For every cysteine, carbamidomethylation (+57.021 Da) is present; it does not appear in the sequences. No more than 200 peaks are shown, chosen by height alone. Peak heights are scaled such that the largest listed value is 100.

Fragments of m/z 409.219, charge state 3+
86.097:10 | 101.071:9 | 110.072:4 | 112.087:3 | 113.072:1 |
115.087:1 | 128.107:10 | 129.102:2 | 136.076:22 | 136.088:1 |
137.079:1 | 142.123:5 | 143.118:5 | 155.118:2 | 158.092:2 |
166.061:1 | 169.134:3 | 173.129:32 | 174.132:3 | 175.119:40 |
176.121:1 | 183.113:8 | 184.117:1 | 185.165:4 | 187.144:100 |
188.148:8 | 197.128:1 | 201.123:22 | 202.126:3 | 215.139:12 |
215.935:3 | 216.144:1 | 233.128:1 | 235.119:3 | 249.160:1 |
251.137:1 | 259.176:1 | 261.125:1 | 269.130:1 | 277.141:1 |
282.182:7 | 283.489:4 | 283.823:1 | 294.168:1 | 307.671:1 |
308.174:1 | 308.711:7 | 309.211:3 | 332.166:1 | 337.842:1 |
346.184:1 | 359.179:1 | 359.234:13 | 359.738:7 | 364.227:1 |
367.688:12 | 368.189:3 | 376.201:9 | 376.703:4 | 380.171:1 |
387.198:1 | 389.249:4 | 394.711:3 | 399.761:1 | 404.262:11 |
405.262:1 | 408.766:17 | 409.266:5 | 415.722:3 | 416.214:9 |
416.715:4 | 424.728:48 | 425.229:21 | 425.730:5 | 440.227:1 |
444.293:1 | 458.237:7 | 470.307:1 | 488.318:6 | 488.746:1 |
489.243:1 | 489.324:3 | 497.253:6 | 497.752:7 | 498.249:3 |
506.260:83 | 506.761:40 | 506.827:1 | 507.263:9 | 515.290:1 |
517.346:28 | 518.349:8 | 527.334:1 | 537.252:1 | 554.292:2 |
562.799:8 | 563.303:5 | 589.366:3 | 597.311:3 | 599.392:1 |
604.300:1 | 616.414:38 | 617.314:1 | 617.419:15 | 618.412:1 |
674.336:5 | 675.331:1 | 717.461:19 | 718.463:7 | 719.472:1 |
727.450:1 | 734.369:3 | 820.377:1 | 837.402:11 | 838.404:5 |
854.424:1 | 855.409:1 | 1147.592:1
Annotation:
86.097  L/I immonium
110.072  H immonium
112.087  R-NH3 immonium
136.076  Y immonium
137.079  Y immonium isotope
158.092  y1-NH3
175.119  y1
176.121  y1 isotope
187.144  a2
188.148  a2 isotope
197.128  b2-H2O
215.139  b2
216.144  b2 isotope
233.128  int(YP-CO)
235.119  int(PH)
261.125  int(YP)
283.489  y7+++
283.823  y7+++ isotope
294.168  int(HR)
307.671  y5++
337.842  y8+++
367.688  y6-NH3++
368.189  y6-NH3++ isotope
376.201  y6++
376.703  y6++ isotope
387.198  y3
415.722  y7-H2O++
416.214  y7-NH3++
416.715  y7-NH3++ isotope
424.728  y7++
425.229  y7++ isotope
425.730  y7++ 2nd isotope
440.227  y4-H2O
458.237  y4
497.253  y8-H2O++
497.752  y8-H2O++ isotope
498.249  y8-H2O++ 2nd isotope
506.260  y8++
506.761  y8++ isotope
507.263  y8++ 2nd isotope
554.292  y9-NH3++
562.799  y9++
563.303  y9++ isotope
597.311  y5-NH3
674.336  int(PHRAPD)
734.369  y6-NH3
Best candidate: TIYPHRAPDR
Estimated confidence: 99%
Other possibilities: n/a
Backbone bonds with an ion: 8 of 9
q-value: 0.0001
From protein: Hydrolase (FRAAL2243, Q0RNJ6)
Location: 89-98
Organism: Frankia alni
Residues whose order the peaks leave open: P8-D9
Further peaks fit a co-eluting peptide: VTVITRK, 2+, precursor 408.77. Ions: b2 201.123, y3 404.262, y4 517.346, y5 616.414, y6 717.461

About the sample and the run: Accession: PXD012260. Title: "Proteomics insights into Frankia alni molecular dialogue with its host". Origin (species): Frankia alni ACN14a. Sample conditions: strain: ACN14a. Protein cleavage by trypsin. The mass spectrometer used for acquisition was Q Exactive.